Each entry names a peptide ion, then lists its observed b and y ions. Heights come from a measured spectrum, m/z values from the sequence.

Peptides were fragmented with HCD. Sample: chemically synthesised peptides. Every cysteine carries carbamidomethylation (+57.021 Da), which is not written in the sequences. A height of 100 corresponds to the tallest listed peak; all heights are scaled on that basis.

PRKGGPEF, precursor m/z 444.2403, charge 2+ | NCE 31
166.086	83	y1
248.653	10	b5²⁺
254.161	42	b2
297.180	41	b6²⁺
361.701	100	b7²⁺
382.256	30	b3
392.182	10	y3
439.278	15	b4
496.299	96	b5
593.352	12	b6
634.320	12	y6
722.394	81	b7

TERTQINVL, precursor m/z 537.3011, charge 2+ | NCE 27
132.102	11	y1
231.098	4	b2
231.170	18	y2
308.656	6	b5²⁺
345.213	2	y3
365.198	10	b6²⁺
387.199	3	b3
422.220	47	b7²⁺
471.754	28	b8²⁺
488.246	2	b4
616.305	28	b5
729.389	39	b6
843.432	100	b7
942.500	26	b8

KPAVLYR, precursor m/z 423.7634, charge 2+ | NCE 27
175.119	6	y1
226.155	5	b2
338.182	2	y2
359.716	43	y6²⁺
396.261	2	b4
451.266	9	y3
550.335	15	y4
621.372	30	y5
718.425	100	y6

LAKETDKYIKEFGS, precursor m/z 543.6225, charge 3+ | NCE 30
106.050	28	y1
163.071	20	y2
185.128	35	b2
310.140	11	y3
313.223	6	b3
340.684	2	y6²⁺
393.721	10	b7²⁺
422.216	8	y7²⁺
439.182	6	y4
442.266	14	b4
475.253	22	b8²⁺
486.263	19	y8²⁺
531.795	8	b9²⁺
543.314	100	b5
543.777	12	y9²⁺
567.277	48	y5
594.301	9	y10²⁺
595.843	4	b10²⁺
658.341	24	b6
658.822	28	y11²⁺
660.364	11	b11²⁺
680.361	48	y6
722.870	92	y12²⁺
733.898	10	b12²⁺
758.388	100	y13²⁺
762.409	14	b13²⁺
786.436	17	b7
843.425	29	y7
949.499	7	b8
971.520	5	y8
1062.583	3	b9
1086.547	2	y9
1187.594	4	y10
1316.637	2	y11

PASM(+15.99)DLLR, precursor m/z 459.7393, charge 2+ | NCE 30
169.097	70	b2
175.119	30	y1
256.129	13	b3
288.203	8	y2
375.694	6	y6²⁺
401.287	32	y3
403.165	2	b4
411.213	5	y7²⁺
516.314	24	y4
518.192	8	b5
631.276	2	b6
663.349	15	y5
750.381	100	y6
821.419	99	y7

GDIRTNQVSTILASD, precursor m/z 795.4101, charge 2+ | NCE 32
134.045	17	y1
221.077	78	y2
292.114	26	y3
393.199	54	b7²⁺
405.198	15	y4
442.241	11	b4
442.733	71	b8²⁺
486.249	9	b9²⁺
536.773	22	b10²⁺
657.331	9	b6
785.390	55	b7
884.458	60	b8
971.490	24	b9
1072.538	100	b10
1185.622	97	b11
1298.706	31	b12
1369.743	13	b13

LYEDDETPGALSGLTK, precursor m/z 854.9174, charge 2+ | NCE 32
147.113	2	y1
248.160	8	y2
277.155	24	b2
361.245	2	y3
406.197	4	b3
418.266	11	y4
422.250	4	y9²⁺
505.298	20	y5
521.224	3	b4
618.382	12	y6
636.251	3	b5
689.419	4	y7
746.441	8	y8
843.493	100	y9
866.341	2	b7
944.541	23	y10
1073.584	9	y11
1188.611	9	y12
1303.638	15	y13
1432.680	14	y14
1595.744	1	y15

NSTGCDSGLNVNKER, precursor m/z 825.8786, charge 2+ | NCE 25
175.119	15	y1
202.082	11	b2
304.162	11	y2
432.257	9	y3
508.778	2	y9²⁺
520.182	3	b5
546.299	26	y4
635.209	35	b6
645.368	12	y5
646.307	12	y11²⁺
674.817	35	y12²⁺
725.341	100	y13²⁺
759.411	17	y6
768.857	39	y14²⁺
872.495	4	y7
892.346	8	b9
929.516	28	y8
1006.389	4	b10
1016.548	61	y9
1105.458	10	b11
1131.575	21	y10
1291.606	9	y11
1348.627	20	y12
1449.675	4	y13
1476.638	12	b14